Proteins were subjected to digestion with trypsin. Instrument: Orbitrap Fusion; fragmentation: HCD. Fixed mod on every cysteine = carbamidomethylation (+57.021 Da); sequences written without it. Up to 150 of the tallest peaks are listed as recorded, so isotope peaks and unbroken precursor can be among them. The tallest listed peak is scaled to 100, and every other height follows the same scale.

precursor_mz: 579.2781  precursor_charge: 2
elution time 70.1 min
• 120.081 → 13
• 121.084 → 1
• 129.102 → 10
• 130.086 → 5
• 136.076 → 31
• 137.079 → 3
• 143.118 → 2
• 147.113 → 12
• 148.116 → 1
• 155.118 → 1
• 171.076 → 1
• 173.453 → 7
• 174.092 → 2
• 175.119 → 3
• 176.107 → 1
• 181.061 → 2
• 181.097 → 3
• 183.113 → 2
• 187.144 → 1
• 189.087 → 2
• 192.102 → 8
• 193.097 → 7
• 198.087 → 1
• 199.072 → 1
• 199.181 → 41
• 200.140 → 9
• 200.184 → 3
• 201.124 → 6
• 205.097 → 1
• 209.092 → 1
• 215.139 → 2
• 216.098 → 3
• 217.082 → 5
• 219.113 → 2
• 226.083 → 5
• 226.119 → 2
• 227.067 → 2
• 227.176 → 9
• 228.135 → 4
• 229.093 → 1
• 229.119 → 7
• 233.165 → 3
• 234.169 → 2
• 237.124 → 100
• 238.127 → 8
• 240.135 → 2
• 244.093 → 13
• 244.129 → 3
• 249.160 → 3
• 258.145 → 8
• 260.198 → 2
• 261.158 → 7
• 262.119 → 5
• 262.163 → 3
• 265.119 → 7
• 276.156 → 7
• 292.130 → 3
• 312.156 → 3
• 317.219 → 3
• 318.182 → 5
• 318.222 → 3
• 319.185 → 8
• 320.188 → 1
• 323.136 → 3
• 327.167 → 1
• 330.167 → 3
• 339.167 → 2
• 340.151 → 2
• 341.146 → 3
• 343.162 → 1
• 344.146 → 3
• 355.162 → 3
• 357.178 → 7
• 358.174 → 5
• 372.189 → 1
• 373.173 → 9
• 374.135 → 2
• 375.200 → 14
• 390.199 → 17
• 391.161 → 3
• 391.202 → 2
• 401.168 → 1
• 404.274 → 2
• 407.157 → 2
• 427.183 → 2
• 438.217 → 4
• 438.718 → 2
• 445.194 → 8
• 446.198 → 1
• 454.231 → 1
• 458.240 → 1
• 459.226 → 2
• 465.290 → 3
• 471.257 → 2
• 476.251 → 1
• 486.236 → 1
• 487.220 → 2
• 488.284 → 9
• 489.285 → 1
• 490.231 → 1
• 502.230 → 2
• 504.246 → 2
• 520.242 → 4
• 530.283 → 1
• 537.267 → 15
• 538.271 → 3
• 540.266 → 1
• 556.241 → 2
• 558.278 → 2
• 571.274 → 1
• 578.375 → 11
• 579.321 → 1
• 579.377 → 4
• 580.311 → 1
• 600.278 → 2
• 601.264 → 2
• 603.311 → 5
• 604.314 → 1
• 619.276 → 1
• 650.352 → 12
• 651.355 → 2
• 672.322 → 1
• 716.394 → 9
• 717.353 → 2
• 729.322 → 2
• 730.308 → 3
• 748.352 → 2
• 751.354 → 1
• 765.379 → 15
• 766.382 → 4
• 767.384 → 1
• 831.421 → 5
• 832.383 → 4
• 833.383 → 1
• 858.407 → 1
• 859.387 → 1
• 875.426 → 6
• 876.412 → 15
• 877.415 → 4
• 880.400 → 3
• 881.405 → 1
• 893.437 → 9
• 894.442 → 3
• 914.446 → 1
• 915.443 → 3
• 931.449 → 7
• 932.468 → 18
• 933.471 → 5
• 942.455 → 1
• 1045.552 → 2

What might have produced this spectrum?
TYQDLFNEK [near certain]

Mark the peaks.
120.08 is imm F | 121.08 is imm F isotope | 129.10 is y1-H2O+ | 130.09 is y1-NH3+ | 136.08 is imm Y | 137.08 is imm Y isotope | 147.11 is y1+ | 148.12 is y1+ isotope | 201.12 is internal-DL-CO | 216.10 is internal-QD-CO | 229.12 is internal-DL | 237.12 is a2+ | 238.13 is a2+ isotope | 244.09 is internal-QD | 258.15 is y2-H2O+ | 262.12 is internal-FN | 265.12 is b2+ | 276.16 is y2+ | 292.13 is internal-YQ | 357.18 is internal-QDL | 372.19 is y3-H2O+ | 373.17 is y3-NH3+ | 390.20 is y3+ | 391.16 is internal-FNE | 391.20 is y3+ isotope | 407.16 is internal-YQD | 438.22 is y7-H2O++ | 438.72 is y7-H2O++ isotope | 490.23 is internal-DLFN | 504.25 is internal-QDLF | 520.24 is y4-NH3+ | 537.27 is y4+ | 538.27 is y4+ isotope | 650.35 is y5+ | 651.36 is y5+ isotope | 748.35 is y6-NH3+ | 765.38 is y6+ | 766.38 is y6+ isotope | 767.38 is y6+ 2nd isotope | 875.43 is y7-H2O+ | 876.41 is y7-NH3+ | 877.42 is y7-NH3+ isotope | 893.44 is y7+ | 894.44 is y7+ isotope
Probable co-eluting peptide: IITDLDLNNK, charge 2, m/z 579.82; its peaks: 227.18 is b2+ | 261.16 is y2+ | 375.20 is y3+ | 488.28 is y4+ | 603.31 is y5+ | 716.39 is y6+ | 831.42 is y7+ | 932.47 is y8+ | 1045.55 is y9+